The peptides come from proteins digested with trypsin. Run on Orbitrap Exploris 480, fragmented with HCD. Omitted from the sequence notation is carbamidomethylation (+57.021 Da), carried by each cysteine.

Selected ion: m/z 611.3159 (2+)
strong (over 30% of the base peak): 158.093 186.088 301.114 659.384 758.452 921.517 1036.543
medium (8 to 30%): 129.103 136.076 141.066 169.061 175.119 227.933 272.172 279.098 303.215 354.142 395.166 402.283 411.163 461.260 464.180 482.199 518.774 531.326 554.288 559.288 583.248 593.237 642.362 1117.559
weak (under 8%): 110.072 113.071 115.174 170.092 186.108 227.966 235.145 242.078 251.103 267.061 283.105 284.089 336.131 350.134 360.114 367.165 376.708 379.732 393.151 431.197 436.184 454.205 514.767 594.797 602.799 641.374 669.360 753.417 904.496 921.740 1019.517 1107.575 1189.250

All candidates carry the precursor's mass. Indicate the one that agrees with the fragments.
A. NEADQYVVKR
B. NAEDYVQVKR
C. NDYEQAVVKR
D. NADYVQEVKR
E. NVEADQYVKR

Candidate D, NADYVQEVKR.

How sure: confident, 99%
Annotation: 175.119: y1+; 303.215: y2+; 402.283: y3+; 531.326: y4+; 659.384: y5+; 758.452: y6+; 379.732: y6++; 921.517: y7+; 461.260: y7++; 1036.543: y8+; 518.774: y8++; 1107.575: y9+; 554.288: y9++; 186.088: b2+; 301.114: b3+; 464.180: b4+; 641.374: y5-H2O+; 642.362: y5-NH3+; 904.496: y7-NH3+; 1019.517: y8-NH3+; 169.061: b2-NH3+; 283.105: b3-H2O+; 284.089: b3-NH3+; 158.093: a2+; 436.184: a4+; 602.799: parent-NH3++; 251.103: int DY-CO; 279.098: int DY; 350.134: int ADY; 136.076: imm(Y)